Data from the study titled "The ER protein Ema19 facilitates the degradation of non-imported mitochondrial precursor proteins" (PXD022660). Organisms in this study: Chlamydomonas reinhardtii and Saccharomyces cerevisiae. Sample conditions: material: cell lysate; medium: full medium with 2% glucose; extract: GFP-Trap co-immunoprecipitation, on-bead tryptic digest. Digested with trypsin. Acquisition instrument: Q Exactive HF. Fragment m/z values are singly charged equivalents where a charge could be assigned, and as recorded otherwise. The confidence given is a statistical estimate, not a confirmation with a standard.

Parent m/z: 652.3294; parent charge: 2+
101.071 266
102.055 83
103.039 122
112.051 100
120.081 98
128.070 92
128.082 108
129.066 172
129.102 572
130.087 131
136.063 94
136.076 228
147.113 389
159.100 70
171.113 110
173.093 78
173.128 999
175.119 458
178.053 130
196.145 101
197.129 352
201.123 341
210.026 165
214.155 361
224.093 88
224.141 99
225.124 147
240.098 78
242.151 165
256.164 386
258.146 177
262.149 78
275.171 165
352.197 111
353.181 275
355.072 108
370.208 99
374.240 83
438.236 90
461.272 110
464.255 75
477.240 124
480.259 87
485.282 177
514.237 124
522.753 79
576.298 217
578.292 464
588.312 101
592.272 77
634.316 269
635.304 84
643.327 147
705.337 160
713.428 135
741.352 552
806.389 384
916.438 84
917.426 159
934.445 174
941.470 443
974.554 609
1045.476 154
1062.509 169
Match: QLQQTEDSVQK (confident)
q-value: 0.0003
Protein: Transcription initiation factor TFIID subunit 7 (TAF7, Q05021)
Residues: 492-502
Organism: Saccharomyces cerevisiae
Residues the ladder does not order: Q1-L2
Labelled peaks: 147.113: y1, 275.171: y2, 374.240: y3, 461.272: y4, 576.298: y5, 705.337: y6, 806.389: y7, 934.445: y8, 1062.509: y9, 242.151: b2, 370.208: b3, 129.102: y1-18, 130.087: y1-17, 258.146: y2-17, 916.438: y8-18, 917.426: y8-17, 1045.476: y9-17, 522.753: y9-18^2, 224.141: b2-18, 225.124: b2-17, 352.197: b3-18, 353.181: b3-17, 480.259: b4-18, 101.071: a1, 214.155: a2, 643.327: precursor-18^2, 102.055: imm(E)